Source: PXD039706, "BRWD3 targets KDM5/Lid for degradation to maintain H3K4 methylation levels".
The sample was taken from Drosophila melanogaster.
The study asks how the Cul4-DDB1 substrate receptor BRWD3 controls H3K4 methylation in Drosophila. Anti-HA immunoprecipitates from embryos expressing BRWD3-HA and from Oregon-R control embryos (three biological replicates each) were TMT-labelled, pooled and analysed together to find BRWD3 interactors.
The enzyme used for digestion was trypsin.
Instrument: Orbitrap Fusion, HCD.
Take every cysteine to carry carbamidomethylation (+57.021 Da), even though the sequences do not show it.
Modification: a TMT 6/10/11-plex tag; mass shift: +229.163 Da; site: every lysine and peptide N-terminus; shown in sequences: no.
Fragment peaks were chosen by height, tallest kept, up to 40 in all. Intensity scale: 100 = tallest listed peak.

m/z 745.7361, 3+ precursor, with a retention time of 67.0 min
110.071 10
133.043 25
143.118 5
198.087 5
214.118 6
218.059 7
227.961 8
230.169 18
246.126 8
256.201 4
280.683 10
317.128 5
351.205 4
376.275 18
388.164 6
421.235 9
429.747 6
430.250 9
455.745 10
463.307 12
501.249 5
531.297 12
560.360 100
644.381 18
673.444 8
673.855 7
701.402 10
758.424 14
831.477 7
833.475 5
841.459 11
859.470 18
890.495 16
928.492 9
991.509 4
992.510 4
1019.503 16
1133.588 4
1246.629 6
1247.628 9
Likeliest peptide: EATLGGTCLNVGCIPSK
Probability correct: 0.99
Error: +2.7 ppm
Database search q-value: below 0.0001
Protein: Dihydrolipoyl dehydrogenase (Dld, Q9VVL7)
Protein's organism: Drosophila melanogaster
Order taken from the database: E1-A2, L9-N10
Ion assignments:
110.071 10 unassigned
133.043 25 Imm-C(cam)
143.118 5 unassigned
198.087 5 unassigned
214.118 6 internal NV
218.059 7 internal GC
227.961 8 unassigned
230.169 18 intact tag
246.126 8 unassigned
256.201 4 unassigned
280.683 10 y3^2
317.128 5 internal VGC
351.205 4 unassigned
376.275 18 y1
388.164 6 internal CLN
421.235 9 unassigned
429.747 6 unassigned
430.250 9 b2
455.745 10 unassigned
463.307 12 y2
501.249 5 unassigned
531.297 12 b3
560.360 100 y3
644.381 18 b4
673.444 8 y4
673.855 7 unassigned
701.402 10 b5
758.424 14 b6
831.477 7 a7
833.475 5 y5
841.459 11 b7-H2O
859.470 18 b7
890.495 16 y6
928.492 9 unassigned
991.509 4 a8
992.510 4 a8 iso1
1019.503 16 b8
1133.588 4 unassigned
1246.629 6 b10
1247.628 9 unassigned